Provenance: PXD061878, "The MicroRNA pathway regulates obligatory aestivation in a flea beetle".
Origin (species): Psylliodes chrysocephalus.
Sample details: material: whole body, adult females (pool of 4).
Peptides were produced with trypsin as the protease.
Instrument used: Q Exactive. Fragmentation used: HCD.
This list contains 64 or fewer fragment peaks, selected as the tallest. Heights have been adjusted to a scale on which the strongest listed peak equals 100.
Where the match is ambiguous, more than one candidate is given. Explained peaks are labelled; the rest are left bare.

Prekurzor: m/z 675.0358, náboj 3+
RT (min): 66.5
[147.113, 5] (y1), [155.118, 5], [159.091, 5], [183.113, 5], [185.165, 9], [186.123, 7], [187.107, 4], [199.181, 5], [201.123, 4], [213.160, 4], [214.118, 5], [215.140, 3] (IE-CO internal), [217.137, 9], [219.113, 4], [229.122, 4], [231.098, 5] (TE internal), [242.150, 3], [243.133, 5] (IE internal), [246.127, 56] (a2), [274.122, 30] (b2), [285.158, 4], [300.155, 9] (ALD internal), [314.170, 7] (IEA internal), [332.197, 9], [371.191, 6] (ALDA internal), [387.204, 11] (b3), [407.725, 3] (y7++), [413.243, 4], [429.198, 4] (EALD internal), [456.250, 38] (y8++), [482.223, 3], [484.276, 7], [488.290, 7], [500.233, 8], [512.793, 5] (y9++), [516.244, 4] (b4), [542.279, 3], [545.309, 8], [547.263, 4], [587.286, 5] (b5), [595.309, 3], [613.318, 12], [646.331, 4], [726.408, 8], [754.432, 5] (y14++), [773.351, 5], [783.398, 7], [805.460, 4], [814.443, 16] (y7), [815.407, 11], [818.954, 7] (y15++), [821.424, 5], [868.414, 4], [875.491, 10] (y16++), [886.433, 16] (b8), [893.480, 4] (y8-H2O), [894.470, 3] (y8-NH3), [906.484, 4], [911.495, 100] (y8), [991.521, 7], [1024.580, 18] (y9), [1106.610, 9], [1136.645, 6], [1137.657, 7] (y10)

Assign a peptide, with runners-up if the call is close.
C[Carbamidomethyl]LIEALDAILPPSRPTEK
Confidence: 0.99

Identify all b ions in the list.
b2, b3, b4, b5 and b8.

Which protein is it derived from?
Elongation factor 1-alpha (PSYICH_LOCUS4170, A0A9P0CKU5), residues 227 to 244.

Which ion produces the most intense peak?
At m/z 911.495: y8, corresponding to the last 8 residues (PPSRPTEK), charge 1+.

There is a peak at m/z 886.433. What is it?
The peak at m/z 886.433 belongs to b8, i.e. the first 8 residues (CLIEALDA), charge 1+.